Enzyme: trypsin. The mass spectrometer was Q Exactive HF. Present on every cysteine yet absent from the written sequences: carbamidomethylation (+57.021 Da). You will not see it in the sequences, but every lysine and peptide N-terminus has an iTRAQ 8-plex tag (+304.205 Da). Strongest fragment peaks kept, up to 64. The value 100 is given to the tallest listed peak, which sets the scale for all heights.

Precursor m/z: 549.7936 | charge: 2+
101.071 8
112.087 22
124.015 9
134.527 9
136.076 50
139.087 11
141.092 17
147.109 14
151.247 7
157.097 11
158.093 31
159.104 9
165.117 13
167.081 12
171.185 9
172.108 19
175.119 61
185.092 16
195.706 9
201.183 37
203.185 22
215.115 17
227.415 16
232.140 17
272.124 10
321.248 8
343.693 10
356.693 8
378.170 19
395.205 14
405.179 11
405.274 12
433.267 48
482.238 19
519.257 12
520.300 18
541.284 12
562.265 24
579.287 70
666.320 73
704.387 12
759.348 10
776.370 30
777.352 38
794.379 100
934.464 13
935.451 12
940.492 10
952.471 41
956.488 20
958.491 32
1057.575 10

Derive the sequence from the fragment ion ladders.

From precursor m/z 549.7936 and charge 2+, the neutral mass comes to 1097.573 Da.

In the y series, reading runs from the C-terminus and begins at water plus a proton (19.018):
y1 175.119: +156.101 = R
y2 232.140: +57.021 = G
y3 395.205: +163.065 = Y
y4 482.238: +87.033 = S
y5 579.287: +97.049 = P
y6 666.320: +87.033 = S
Final y -> MH+: 432.26 = Q with the terminal +304.21

From the N-terminus, the b series, with one proton (1.007) as its origin:
b1 433.267: +432.260 = Q with the terminal +304.21
b2 520.300: +87.033 = S
b4 704.387: +184.087 = a mass that would fit P + S
Beyond the last b ion, up to the whole peptide (MH+, less water): 376.18 = a gap that this step does not resolve

We match the spectrum to QSPSYGR, calculated mass 1097.577 Da.

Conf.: near certain, 99%
Matched peaks: 101.071 -> Imm-Q, 112.087 -> Imm-R-NH3, 136.076 -> Imm-Y, 157.097 -> internal SP-CO, 158.093 -> y1-NH3, 167.081 -> internal SP-H2O, 175.119 -> y1, 185.092 -> internal SP, 215.115 -> y2-NH3, 232.140 -> y2, 272.124 -> internal SPS, 395.205 -> y3, 405.179 -> internal PSYG, 405.274 -> a1, 433.267 -> b1, 482.238 -> y4, 520.300 -> b2, 541.284 -> precursor-NH3(2+), 562.265 -> y5-NH3, 579.287 -> y5, 666.320 -> y6, 704.387 -> b4